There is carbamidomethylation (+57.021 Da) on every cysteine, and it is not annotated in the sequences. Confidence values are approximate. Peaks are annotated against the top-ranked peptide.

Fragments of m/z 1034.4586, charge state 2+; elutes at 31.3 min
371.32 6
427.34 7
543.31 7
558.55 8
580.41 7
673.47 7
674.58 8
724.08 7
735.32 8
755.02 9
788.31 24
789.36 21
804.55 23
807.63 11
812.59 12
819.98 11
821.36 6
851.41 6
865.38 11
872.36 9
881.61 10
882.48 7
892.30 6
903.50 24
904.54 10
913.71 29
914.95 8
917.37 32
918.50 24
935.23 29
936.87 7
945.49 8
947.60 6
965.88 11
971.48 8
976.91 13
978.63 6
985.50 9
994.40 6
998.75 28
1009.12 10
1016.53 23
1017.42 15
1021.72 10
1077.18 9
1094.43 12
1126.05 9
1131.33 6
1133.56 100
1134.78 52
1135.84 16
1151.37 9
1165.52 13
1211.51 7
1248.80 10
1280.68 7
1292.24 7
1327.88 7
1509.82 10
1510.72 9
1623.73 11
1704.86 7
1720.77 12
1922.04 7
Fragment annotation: 673.47 y6 | 788.31 y7 | 903.50 y8 | 1133.56 y10 | 755.02 y13^2+ | 1623.73 y14 | 812.59 y14^2+ | 913.71 y16^2+ | 935.23 b8 | 1165.52 b10 | 1280.68 b11 | 427.34 y4-NH3 | 1720.77 y15-H2O | 917.37 b8-H2O | 558.55 y5 or y10-H2O^2+ | 1016.53 y9-H2O or b9-H2O | 904.54 y8 M+1 | 918.50 b8-H2O M+1
Top hit: ELSDDM[Oxidation]DIVMDDDNILAK, probability 99%
Elemental formula: C84H138N20O36S2
Monoisotopic mass: 2066.9024 Da
Precursor mass error: +0.1 ppm
Backbone bonds with an ion: 7 of 17
Order not fixed by the main ion series: E1-L2, S3-D4, M6-I8, V9-M10, D13-K18

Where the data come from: Sample species: Eubacterium limosum. Sample details: strain: ATCC 8486; genome: CP019962.1; material: cells; treatment: gamma-butyrobetaine as growth substrate; dose: 50 mM; medium: defined anaerobic low salt medium. Proteins were proteolysed with trypsin. Measured on Orbitrap Fusion. Fragment m/z values are accurate only to about 0.5.